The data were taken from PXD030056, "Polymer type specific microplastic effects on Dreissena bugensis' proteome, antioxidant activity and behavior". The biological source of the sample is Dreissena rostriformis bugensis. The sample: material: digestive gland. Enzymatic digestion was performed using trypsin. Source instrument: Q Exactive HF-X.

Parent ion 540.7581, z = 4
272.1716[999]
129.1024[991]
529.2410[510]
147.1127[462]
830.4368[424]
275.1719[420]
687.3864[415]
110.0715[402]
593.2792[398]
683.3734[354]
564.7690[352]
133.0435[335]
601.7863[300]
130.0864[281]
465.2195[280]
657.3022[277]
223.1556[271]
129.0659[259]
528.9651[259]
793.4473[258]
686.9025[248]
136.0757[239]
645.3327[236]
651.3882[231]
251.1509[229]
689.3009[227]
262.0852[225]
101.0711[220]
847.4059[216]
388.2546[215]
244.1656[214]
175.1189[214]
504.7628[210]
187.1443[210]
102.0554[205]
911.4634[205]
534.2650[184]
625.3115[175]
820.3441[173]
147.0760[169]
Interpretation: M[Oxidation]REIVHM[Oxidation]QAGQC[Carbamidomethyl]GNQIGAK
Est. probability: 0.99
Modifications: oxidation on M1, oxidation on M7 and carbamidomethylation on C12; Elemental formula: C86H146N30O29S3; Share of listed intensity explained: 50%; Bonds covered: 10 of 18; Residues whose order the peaks leave open: M1-V5, H6-M7, G13-Q15, G17-A18
Peak assignments: 147.11 = y1 | 275.17 = y3 | 388.25 = y4 | 687.39 = y7 | 847.41 = y8 | 645.33 = b5 | 465.22 = b7(2+) | 529.24 = b8(2+) | 564.77 = b9(2+) | 593.28 = b10(2+) | 657.30 = b11(2+) | 129.10 = y1-H2O | 130.09 = y1-NH3 | 101.07 = Q immonium | 102.06 = E immonium | 110.07 = H immonium | 133.04 = C(cam) immonium